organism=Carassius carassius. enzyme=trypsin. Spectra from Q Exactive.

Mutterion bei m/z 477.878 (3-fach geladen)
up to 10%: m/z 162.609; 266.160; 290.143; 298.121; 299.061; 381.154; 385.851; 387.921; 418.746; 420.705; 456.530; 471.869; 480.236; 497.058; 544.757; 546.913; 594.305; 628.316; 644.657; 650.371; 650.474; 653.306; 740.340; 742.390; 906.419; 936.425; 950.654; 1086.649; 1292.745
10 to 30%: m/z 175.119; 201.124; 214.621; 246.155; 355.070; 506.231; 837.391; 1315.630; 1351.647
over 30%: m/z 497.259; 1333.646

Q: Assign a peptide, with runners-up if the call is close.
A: RRDS[+79.9663]PSFMEAR [0.99]

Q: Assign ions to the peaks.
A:
* 175.119 = y1
* 246.155 = y2
* 653.306 = y5
* 740.340 = y6
* 837.391 = y7
* 214.621 = b3²⁺
* 298.121 = b4²⁺
* 906.419 = y8-H3PO4
* 497.259 = b4-H3PO4
* 594.305 = b5-H3PO4
* 381.154 = b6-H2O²⁺
* 471.869 = precursor-H2O³⁺

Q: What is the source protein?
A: Serine/arginine repetitive matrix protein 3 (srrm3, A0A6P6MI28, Carassius auratus), residues 583 to 593; it is shared, with other genes numbering 1.

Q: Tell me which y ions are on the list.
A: y1, y2, y5, y6 and y7.